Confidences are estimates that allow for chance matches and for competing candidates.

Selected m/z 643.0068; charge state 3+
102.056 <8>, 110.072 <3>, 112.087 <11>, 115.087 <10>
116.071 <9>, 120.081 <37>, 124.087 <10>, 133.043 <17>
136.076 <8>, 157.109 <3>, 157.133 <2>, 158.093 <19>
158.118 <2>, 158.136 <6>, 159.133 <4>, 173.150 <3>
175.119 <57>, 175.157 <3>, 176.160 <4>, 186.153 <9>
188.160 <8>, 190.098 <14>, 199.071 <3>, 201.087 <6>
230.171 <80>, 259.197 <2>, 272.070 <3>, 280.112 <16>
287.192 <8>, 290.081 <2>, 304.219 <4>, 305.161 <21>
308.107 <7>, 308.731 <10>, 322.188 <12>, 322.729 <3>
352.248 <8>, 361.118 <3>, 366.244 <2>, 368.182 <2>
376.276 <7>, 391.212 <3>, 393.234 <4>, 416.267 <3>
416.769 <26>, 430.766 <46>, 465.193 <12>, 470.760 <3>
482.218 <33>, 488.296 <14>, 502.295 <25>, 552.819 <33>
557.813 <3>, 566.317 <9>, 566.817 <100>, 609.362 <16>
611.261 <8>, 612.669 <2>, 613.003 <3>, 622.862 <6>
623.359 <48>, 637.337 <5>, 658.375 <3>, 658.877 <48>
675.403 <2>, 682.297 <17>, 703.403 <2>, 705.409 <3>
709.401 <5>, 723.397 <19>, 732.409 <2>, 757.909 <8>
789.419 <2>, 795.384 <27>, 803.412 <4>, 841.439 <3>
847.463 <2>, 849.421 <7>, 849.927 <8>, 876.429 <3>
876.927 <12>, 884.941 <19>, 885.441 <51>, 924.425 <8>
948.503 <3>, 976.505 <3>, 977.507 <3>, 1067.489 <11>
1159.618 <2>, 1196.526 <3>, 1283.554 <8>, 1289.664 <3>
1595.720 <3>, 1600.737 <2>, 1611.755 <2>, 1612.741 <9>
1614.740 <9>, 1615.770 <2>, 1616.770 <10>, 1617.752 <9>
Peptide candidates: {"(tmt)-GK(tmt)SEE(me)ELAEC(cam)FR": "90%"}
Calculated mass: 1925.9923 Da | Precursor error: +3.3 ppm | Bond coverage: 11 of 11 | From protein: Troponin C, skeletal muscle (Tnnc2, P20801) | Location: 90-101 | Measured neutral mass: 1925.999 Da | Stretches of unproven order: none
Peak assignments:
- imm(E), 102.06
- imm(R-NH3), 112.09
- imm(F), 120.08
- imm(C(cam)), 133.04
- y1-H2O, 157.11
- y1-NH3, 158.09
- y1, 175.12
- int AE, 201.09
- tag ion, 230.17
- a1, 259.20
- int EC(cam)-H2O, 272.07
- int C(cam)F-CO, 280.11
- b1, 287.19
- int EC(cam), 290.08
- y2-NH3, 305.16
- int C(cam)F, 308.11
- y2, 322.19
- b2^2+, 322.73
- int AEC(cam), 361.12
- b3^2+, 366.24
- b4^2+, 430.77
- y3-NH3, 465.19
- y3, 482.22
- b5^2+, 502.30
- b6-H2O^2+, 557.81
- b6^2+, 566.82
- y4, 611.26
- b7^2+, 623.36
- b8^2+, 658.88
- y5, 682.30
- b9^2+, 723.40
- y6, 795.38
- b10^2+, 803.41
- y7, 924.43
- y8, 1067.49
- y9, 1196.53
- y10, 1283.55

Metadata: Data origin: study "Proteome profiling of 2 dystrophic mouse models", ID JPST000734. Species of origin: Mus musculus. enzyme=trypsin. MS instrument: Q Exactive | fragmentation: HCD.